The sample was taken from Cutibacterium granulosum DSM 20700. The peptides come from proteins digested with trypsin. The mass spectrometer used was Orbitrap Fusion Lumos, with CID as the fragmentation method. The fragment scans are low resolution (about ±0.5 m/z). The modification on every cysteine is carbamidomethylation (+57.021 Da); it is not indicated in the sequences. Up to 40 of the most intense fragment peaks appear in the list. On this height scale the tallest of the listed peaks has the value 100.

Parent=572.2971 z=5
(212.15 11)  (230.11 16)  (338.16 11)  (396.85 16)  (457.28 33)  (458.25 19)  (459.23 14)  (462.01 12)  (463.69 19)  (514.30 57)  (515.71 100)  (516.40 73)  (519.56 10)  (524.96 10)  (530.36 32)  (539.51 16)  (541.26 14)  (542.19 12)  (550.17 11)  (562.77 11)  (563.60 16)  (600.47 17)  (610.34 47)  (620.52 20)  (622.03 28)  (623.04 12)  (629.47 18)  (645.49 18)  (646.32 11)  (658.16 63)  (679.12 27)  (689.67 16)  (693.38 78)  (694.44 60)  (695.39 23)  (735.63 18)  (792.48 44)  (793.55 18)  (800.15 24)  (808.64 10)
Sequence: TKGLTGQHVDTLHLNPDTHVYAFHR
How sure: high
Modified residues: none | Formula: C127H193N39O37 | Precursor error: +2.5 ppm | Bonds covered: 9 of 24 | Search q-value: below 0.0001 | Source protein: 1,4-alpha-glucan branching enzyme (L860_03690, A0A9X5R455) | Order not fixed by the main ion series: T1-K2, G3-V9, T11-H13, L14-N15, P16-D17, T18-H19, A22-R25
Annotated peaks: 212.15 -> b2-18, 230.11 -> b2, 396.85 -> y6^2+, 462.01 -> b9^2+, 515.71 -> y8^2+, 519.56 -> b10^2+, 530.36 -> y4, 539.51 -> b15^3+, 541.26 -> b6-17, 610.34 -> b17^3+, 622.03 -> y10^2+, 679.12 -> y11^2+ or y17^3+, 689.67 -> b19^3+, 693.38 -> y5, 735.63 -> y12^2+, 792.48 -> y6, 793.55 -> y6 iso1, 808.64 -> b15^2+